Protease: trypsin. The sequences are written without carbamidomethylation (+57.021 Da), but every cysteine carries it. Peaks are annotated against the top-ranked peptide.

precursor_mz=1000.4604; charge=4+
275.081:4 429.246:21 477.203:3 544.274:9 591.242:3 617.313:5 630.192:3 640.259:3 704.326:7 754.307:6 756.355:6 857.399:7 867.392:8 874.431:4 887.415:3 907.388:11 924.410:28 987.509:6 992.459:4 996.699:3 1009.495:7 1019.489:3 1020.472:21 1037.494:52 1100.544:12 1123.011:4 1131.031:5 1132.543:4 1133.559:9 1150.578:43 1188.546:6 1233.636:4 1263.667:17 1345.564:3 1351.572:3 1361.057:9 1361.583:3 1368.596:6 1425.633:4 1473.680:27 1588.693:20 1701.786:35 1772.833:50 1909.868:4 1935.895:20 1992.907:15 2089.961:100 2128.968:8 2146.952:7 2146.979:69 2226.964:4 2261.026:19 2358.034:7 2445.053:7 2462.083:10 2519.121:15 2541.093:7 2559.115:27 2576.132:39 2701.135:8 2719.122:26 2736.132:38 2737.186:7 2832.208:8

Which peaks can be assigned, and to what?
429.246 → y4
544.274 → y5
756.355 → y7
1100.544 → y10
1473.680 → y13
1588.693 → y14
1701.786 → y15
1772.833 → y16
1935.895 → y17
1992.907 → y18
2089.961 → y19
2146.979 → y20
2261.026 → y21
1131.031 → y21^2
2462.083 → y23
2519.121 → y24
2576.132 → y25
2736.132 → y26
1368.596 → y26^2
640.259 → b5
754.307 → b6
867.392 → b7
924.410 → b8
1037.494 → b9
1150.578 → b10
1263.667 → b11
1909.868 → b18
2128.968 → y20-H2O
2358.034 → y22-NH3
2445.053 → y23-NH3
2559.115 → y25-NH3
2719.122 → y26-NH3
2832.208 → y27-NH3
907.388 → b8-NH3
1019.489 → b9-H2O
1020.472 → b9-NH3
1133.559 → b10-NH3
1009.495 → a9
275.081 → internal NC
591.242 → internal PYSEN
704.326 → internal PYSENL

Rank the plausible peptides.
YPYSENLGILICGGSNNGPGYALDNCVSTRPDDANPK
Estimated confidence: near certain

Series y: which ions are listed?
y4, y5, y7, y10, y13, y14, y15, y16, y17, y18, y19, y20, y21, y23, y24, y25 and y26.

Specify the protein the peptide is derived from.
WSC domain-containing protein (SMACR_04850, A0A8S8ZXU5), residues 627 to 663.

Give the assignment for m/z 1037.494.
It is b9 at m/z 1037.494: the first 9 residues (YPYSENLGI), charge 1+.

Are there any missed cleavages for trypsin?
Missed cleavages: none.